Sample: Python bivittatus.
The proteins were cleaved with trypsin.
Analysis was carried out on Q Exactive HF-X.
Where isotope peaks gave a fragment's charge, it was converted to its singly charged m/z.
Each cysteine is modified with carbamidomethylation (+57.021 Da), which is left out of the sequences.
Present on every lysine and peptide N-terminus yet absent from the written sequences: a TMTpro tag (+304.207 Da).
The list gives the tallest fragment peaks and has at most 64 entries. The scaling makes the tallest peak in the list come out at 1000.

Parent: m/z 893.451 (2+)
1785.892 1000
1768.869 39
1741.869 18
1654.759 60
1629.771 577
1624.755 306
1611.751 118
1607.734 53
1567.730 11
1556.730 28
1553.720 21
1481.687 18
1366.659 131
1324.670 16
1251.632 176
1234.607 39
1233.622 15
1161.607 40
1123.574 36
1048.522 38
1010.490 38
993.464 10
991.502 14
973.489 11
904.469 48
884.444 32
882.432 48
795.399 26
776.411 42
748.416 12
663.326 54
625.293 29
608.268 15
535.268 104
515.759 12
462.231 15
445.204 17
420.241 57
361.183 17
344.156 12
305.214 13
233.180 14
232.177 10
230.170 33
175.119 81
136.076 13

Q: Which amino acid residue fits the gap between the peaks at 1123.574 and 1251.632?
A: Gap of 128.058 observed, consistent with residue mass 128.059 for glutamine (Q).

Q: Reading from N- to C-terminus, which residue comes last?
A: R = arginine.

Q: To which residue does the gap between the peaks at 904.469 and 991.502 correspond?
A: The gap amounts to 87.033; the matching residue is serine (S) at residue mass 87.032.

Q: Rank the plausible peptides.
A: DDQLQSGIYTGER (very strong, 99%)

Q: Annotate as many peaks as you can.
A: 1785.892 = prec, 1251.632 = y11, 1366.659 = y12, 535.268 = b2, 175.119 = y1, 420.241 = b1, 663.326 = b3, 904.469 = b5, 882.432 = y8, 776.411 = b4, 1161.607 = b8, 1234.607 = y11-NH3, 1010.490 = y9, 1048.522 = b7, 1123.574 = y10, 884.444 = prec-H2O²⁺, 625.293 = y5, 795.399 = y7, 361.183 = y3, 445.204 = y4-NH3, 1324.670 = b9, 462.231 = y4, 608.268 = y5-NH3, 1233.622 = y11-H2O, 991.502 = b6, 305.214 = tag ion, 136.076 = imm Y, 344.156 = y3-NH3, 748.416 = a4, 973.489 = b6-H2O, 993.464 = y9-NH3

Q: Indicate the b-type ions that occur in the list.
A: b1, b2, b3, b4, b5, b6, b7, b8 and b9.